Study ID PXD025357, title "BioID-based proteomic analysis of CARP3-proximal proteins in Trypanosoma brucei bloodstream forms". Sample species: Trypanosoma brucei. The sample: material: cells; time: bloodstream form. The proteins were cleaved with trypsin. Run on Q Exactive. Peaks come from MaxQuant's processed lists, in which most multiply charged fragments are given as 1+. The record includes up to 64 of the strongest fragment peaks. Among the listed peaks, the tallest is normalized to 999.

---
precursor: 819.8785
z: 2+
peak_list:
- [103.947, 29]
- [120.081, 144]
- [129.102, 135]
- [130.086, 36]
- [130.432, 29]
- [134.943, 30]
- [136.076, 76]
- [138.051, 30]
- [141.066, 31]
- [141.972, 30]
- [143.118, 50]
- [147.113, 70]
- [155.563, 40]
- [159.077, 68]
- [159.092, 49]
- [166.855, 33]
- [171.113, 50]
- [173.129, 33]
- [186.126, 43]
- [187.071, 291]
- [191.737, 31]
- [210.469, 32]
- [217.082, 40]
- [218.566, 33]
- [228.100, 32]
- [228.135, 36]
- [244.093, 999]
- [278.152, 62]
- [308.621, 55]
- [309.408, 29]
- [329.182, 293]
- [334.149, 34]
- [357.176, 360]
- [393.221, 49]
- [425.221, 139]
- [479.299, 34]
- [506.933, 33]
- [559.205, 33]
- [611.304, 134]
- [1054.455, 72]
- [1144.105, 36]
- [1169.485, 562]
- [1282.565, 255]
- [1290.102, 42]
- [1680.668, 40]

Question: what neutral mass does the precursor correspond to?
From (m/z − 1.00728) × 2 we get 1637.742 Da.

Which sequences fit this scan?
- DAGLIDEANEWFMK 0.99

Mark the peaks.
244.093 b3; 1169.485 y9; 357.176 b4; 329.182 a4; 187.071 b2; 1282.565 y10; 120.081 imm F; 425.221 y3; 129.102 y1-H2O; 611.304 y4; 1054.455 y8; 147.113 y1; 159.077 a2; 278.152 y2; 143.118 internal GL-CO; 171.113 internal GL; 159.092 imm W; 130.086 y1-NH3

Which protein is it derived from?
Intraflagellar transport protein IFT88, putative (Tb11.55.0006, Q386Y0), residues 699 to 712.

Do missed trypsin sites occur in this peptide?
There are none.